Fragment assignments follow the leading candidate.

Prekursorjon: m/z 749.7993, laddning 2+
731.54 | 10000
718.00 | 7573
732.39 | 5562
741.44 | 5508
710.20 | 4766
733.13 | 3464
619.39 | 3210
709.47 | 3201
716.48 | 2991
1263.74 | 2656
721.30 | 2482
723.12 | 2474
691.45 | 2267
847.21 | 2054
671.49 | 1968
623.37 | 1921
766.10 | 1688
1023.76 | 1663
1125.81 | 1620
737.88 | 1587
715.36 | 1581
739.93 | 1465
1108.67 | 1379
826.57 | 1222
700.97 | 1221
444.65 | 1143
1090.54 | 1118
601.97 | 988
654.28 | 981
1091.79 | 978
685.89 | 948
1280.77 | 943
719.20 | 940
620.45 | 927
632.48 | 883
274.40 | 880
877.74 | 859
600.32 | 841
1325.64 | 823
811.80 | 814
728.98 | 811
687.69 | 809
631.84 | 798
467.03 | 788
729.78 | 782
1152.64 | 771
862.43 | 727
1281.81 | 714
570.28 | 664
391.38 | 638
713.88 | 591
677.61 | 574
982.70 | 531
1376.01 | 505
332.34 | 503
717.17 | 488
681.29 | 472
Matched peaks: 391.38: y3 +TDR | 619.39: y5 +NN | 1023.76: y8 +M[+15.9949]QE | 1152.64: y9 +E | 1280.77: y10 +Q | 623.37: b5 | 1108.67: b9 | 731.54: y6-NH3 | 1263.74: y10-NH3 | 631.84: y10-H2O(2+) | 862.43: b7-H2O | 1090.54: b9-H2O | 620.45: y5 M+1 | 732.39: y6-NH3 M+1 | 1281.81: y10 M+1
Possible sequences:
1) AM[+15.9949]QEM[+15.9949]QENNTDR (prob. 99%)
PTMs: oxidation on M2 and oxidation on M5 | Elemental formula: C55H91N19O26S2 | Explained intensity: 33% | Backbone bonds with an ion: 6 of 11 | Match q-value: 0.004 | Neutral mass: 1497.584 Da

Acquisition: Species: Selaginella moellendorffii. The protease used was trypsin. The mass spectrometer used for acquisition was Orbitrap Fusion Lumos. Fragments were measured at unit resolution, so match them within 0.5 m/z.